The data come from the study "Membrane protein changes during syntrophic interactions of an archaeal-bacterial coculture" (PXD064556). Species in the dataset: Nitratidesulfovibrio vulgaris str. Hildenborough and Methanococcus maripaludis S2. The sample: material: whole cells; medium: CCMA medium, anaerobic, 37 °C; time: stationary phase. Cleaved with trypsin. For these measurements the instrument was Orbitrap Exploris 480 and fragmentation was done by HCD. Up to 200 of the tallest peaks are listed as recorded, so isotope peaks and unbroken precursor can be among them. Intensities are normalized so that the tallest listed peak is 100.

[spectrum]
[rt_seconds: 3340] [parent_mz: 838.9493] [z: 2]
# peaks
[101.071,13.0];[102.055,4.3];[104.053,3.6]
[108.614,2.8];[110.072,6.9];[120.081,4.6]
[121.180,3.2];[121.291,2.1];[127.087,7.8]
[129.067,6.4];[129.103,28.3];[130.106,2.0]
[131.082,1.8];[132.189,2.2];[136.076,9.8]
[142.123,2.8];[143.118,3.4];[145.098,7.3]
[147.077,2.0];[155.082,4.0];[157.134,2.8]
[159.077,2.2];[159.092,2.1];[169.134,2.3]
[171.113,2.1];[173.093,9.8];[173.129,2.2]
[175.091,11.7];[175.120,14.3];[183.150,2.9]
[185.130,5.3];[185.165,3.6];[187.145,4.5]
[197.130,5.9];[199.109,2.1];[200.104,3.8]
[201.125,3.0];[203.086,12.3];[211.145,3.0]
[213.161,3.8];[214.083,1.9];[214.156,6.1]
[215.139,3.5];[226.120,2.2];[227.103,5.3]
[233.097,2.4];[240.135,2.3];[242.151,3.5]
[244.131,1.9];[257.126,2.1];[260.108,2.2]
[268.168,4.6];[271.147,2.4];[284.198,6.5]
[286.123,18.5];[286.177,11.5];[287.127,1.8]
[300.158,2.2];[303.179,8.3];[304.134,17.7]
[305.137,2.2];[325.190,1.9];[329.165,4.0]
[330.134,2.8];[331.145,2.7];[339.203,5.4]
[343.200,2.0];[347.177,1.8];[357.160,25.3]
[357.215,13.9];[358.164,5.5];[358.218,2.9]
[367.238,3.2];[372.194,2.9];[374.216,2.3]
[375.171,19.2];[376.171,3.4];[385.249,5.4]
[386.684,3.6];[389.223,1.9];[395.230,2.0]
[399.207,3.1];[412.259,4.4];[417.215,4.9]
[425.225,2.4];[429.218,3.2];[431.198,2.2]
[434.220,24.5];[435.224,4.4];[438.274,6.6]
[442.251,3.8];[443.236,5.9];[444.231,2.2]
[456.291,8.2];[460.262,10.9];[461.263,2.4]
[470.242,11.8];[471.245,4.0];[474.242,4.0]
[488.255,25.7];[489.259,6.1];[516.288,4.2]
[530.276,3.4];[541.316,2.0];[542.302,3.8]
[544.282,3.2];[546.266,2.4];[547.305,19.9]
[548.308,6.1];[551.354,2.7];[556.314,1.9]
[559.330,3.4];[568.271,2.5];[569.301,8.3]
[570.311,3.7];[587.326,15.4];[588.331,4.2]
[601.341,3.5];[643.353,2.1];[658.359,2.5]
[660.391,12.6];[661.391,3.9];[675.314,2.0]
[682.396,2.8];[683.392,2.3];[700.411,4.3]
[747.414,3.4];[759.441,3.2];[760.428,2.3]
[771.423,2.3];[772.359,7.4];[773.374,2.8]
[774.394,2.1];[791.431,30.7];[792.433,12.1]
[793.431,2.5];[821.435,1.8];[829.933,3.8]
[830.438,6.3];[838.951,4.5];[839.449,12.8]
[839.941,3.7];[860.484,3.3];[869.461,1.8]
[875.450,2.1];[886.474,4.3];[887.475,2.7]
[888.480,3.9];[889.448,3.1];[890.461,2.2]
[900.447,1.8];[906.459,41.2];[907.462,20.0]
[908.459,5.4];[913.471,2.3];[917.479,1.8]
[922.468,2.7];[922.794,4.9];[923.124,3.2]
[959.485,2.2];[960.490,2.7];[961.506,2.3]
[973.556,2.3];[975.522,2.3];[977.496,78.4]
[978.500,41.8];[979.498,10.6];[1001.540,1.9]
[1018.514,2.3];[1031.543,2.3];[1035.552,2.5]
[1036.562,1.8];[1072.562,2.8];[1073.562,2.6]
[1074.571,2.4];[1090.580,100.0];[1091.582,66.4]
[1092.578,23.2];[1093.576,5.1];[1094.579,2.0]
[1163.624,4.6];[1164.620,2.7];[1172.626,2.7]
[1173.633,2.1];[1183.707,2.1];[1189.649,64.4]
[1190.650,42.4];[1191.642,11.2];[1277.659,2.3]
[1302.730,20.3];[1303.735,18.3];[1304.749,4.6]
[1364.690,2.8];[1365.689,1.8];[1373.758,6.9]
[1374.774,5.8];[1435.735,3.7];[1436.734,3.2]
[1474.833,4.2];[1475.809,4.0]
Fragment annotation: 175.120 -> y1; 303.179 -> y2; 434.220 -> y3; 547.305 -> y4; 660.391 -> y5; 791.431 -> y6; 906.459 -> y7; 977.496 -> y8; 1090.580 -> y9; 1189.649 -> y10; 1302.730 -> y11; 203.086 -> b2; 304.134 -> b3; 375.171 -> b4; 488.255 -> b5; 587.326 -> b6; 700.411 -> b7; 886.474 -> b9; 530.276 -> y4-NH3; 959.485 -> y8-H2O; 1072.562 -> y9-H2O; 1172.626 -> y10-NH3; 286.123 -> b3-H2O; 357.160 -> b4-H2O; 470.242 -> b5-H2O; 682.396 -> b7-H2O; 175.091 -> a2; 347.177 -> a4; 460.262 -> a5; 559.330 -> a6; 830.438 -> parent-NH3++; 838.951 -> parent++; 145.098 -> int. TA-CO; 155.082 -> int. TA-H2O; 157.134 -> int. AL-CO; 173.093 -> int. TA; 185.130 -> int. AL; 185.165 -> int. LV-CO; 213.161 -> int. LV; 233.097 -> int. MT; 260.108 -> int. MQ; 268.168 -> int. TAL-H2O; 284.198 -> int. ALV; 286.177 -> int. TAL; 300.158 -> int. LAD; 358.218 -> int. MLL; 385.249 -> int. TALV; 431.198 -> int. LADM; 489.259 -> int. MLLM; 101.071 -> Imm-Q; 104.053 -> Imm-M; 287.127 -> b3-H2O 13C; 305.137 -> b3 13C; 358.164 -> b4-H2O 13C; 435.224 -> y3 13C; 461.263 -> a5 13C; 471.245 -> b5-H2O 13C; 548.308 -> y4 13C; 588.331 -> b6 13C; 661.391 -> y5 13C; 792.433 -> y6 13C; 793.431 -> y6 13C2; 887.475 -> b9 13C; 907.462 -> y7 13C; 908.459 -> y7 13C2; 978.500 -> y8 13C; 979.498 -> y8 13C2; 1073.562 -> y9-H2O 13C; 1074.571 -> y9-H2O 13C2; 1091.582 -> y9 13C; 1173.633 -> y10-NH3 13C; 1190.650 -> y10 13C; 1303.735 -> y11 13C; 1304.749 -> y11 13C2
Candidate: AMTALVLADMLLMQR, probability 99%
Modifications: none | Molecular formula: C72H129N19O20S3 | Monoisotopic mass: 1675.8823 Da | Mass error: +1.0 ppm | Cleavages seen: 13 of 14 | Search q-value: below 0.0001 | Precursor neutral mass: 1675.884 Da
Likely co-fragmented peptide: QIASNAGFEGSIVVER, 2+, precursor 838.94. Ions: 242.151 -> b2; 759.441 -> y7; 888.480 -> y8; 1035.552 -> y9; 1092.578 -> y10; 1277.659 -> y12; 1364.690 -> y13